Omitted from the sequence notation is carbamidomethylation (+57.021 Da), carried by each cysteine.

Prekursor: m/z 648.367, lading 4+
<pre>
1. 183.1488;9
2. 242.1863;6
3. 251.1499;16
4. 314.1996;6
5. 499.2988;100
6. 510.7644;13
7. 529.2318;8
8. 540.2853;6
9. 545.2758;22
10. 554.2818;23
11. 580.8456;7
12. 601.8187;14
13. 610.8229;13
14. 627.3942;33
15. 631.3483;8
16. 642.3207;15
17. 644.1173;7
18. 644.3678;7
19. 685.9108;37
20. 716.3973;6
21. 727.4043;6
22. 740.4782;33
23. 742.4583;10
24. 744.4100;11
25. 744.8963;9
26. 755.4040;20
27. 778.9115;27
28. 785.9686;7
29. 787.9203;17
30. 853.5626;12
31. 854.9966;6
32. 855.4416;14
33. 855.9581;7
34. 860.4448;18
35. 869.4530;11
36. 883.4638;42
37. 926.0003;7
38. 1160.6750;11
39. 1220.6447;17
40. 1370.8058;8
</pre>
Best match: DRQELLQHSLPLGSYLLKPVQR 0.99
Modifications: none
Elemental formula: C116H192N34O33
Calculated monoisotopic mass: 2589.4391 Da
Explained intensity: 88%
From protein: Pleckstrin homology domain-containing family G member 3 (PLEKHG3, A1L390)
Taxon: Homo sapiens
Order not fixed by the main ion series: D1-E4, P11-L12, P19-R22
Fragment assignments: 242.1863 (internal-LK); 314.1996 (y5(2+)); 499.2988 (y4); 510.7644 (b8(2+)); 529.2318 (b4); 545.2758 (b9-18(2+)); 554.2818 (b9(2+)); 580.8456 (y10(2+)); 601.8187 (b10-18(2+)); 610.8229 (b10(2+)); 627.3942 (y5); 631.3483 (internal-PLGSYL); 642.3207 (b5); 644.1173 (parent-17(4+)); 644.3678 (parent-17(4+) M+1); 685.9108 (y12(2+)); 740.4782 (y6); 742.4583 (y13(2+)); 744.4100 (b13(2+)); 755.4040 (b6); 778.9115 (b14-18(2+)); 785.9686 (y14(2+)); 787.9203 (b14(2+)); 853.5626 (y7); 860.4448 (b15-18(2+)); 869.4530 (b15(2+)); 883.4638 (b7); 926.0003 (b16(2+)); 1160.6750 (y10); 1220.6447 (b10); 1370.8058 (y12)

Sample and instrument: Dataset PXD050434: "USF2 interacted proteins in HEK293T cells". The sample was obtained from Homo sapiens. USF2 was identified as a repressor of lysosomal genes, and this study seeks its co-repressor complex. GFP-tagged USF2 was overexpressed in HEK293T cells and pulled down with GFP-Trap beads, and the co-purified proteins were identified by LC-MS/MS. Sample conditions: strain: HEK293T; material: cells; genotype: overexpression of GFP-USF2; treatment: GFP-Trap pull-down (bait GFP-USF2); extract: GFP-Trap eluate. Peptides were generated by digestion with trypsin. Acquired on Orbitrap Exploris 240 with HCD.